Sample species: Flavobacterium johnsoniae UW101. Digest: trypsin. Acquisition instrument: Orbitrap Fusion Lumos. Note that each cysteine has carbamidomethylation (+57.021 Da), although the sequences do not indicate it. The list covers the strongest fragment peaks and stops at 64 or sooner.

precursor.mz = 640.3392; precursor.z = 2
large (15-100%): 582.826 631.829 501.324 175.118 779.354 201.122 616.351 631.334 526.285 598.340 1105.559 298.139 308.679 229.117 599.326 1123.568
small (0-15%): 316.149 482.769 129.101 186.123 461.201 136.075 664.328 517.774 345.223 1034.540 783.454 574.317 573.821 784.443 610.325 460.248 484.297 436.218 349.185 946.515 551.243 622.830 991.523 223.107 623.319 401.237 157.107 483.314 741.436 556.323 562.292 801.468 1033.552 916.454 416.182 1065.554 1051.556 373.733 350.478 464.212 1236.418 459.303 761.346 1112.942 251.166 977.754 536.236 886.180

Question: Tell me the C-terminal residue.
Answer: It is arginine (R).

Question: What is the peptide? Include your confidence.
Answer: DISYGKDGIRR - 99%

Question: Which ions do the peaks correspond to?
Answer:
mz,ion
175.118,y1
501.324,y4
616.351,y5
308.679,y5^2
801.468,y7
401.237,y7^2
482.769,y8^2
1051.556,y9
526.285,y9^2
582.826,y10^2
229.117,b2
316.149,b3
536.236,b5
664.328,b6
779.354,b7
1105.559,b10
157.107,y1-H2O
483.314,y4-H2O
484.297,y4-NH3
598.340,y5-H2O
599.326,y5-NH3
783.454,y7-H2O
784.443,y7-NH3
946.515,y8-H2O
1033.552,y9-H2O
1034.540,y9-NH3
517.774,y9-NH3^2
573.821,y10-H2O^2
574.317,y10-NH3^2
298.139,b3-H2O
461.201,b4-H2O
761.346,b7-H2O
201.122,a2
631.334,prec-H2O^2
631.829,prec-NH3^2
186.123,internal GK
349.185,internal YGK
436.218,internal SYGK
464.212,internal YGKD
136.075,imm. Y

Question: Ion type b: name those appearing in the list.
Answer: b2, b3, b5, b6, b7 and b10.